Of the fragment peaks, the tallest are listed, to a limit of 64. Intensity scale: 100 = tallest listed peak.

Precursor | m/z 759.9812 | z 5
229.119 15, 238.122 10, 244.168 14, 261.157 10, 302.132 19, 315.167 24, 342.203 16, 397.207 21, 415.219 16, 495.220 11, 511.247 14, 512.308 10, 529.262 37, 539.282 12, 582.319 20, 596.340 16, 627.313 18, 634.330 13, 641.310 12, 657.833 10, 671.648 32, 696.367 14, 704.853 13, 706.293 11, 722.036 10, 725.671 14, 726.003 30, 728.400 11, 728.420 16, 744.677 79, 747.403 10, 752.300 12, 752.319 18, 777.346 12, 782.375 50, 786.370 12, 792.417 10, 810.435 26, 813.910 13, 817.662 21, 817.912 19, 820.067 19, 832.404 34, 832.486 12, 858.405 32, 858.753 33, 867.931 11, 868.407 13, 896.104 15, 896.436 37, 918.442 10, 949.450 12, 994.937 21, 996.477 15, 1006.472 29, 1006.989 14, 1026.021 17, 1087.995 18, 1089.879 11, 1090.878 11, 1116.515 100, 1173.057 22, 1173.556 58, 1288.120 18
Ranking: {"DVSINPLAGSGVLDLIGYNYAHQTFEHHLENFPK": "99%"}
Modified residues: none
Formula: C173H255N45O52
Monoisotopic mass: 3794.8693 Da
Matched intensity: 59%
Bonds covered: 15 of 33
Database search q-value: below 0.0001
Observed mass: 3794.870 Da
Order not fixed by the main ion series: D1-S3, P6-A8, G9-V12, Y20-A21, H22-H28, L29-F32, P33-K34
Fragment assignments: internal LD 229.119, y_2 244.168, b_3 302.132, internal SIN 315.167, internal LDL 342.203, b_4-18 397.207, b_4 415.219, b_5-18 511.247, b_5 529.262, y_17^3+ 725.671, y_17^3+ isotope 726.003, y_18^3+ 744.677, y_6 747.403, y_19^3+ 782.375, b_8-18 792.417, b_8 810.435, y_20^3+ 820.067, y_13^2+ 832.404, y_21^3+ 858.405, y_22^3+ 896.104, y_22^3+ isotope 896.436, y_15^2+ 949.450, y_16^2+ 1006.472, y_17^2+ 1087.995, y_29^3+ 1089.879, y_18^2+ 1116.515, y_19^2+ 1173.057, y_19^2+ isotope 1173.556

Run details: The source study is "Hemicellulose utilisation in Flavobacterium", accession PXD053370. Sampled organism(s): Flavobacterium sp. F52. Digestion protease: trypsin. The measurements were made on Orbitrap Fusion.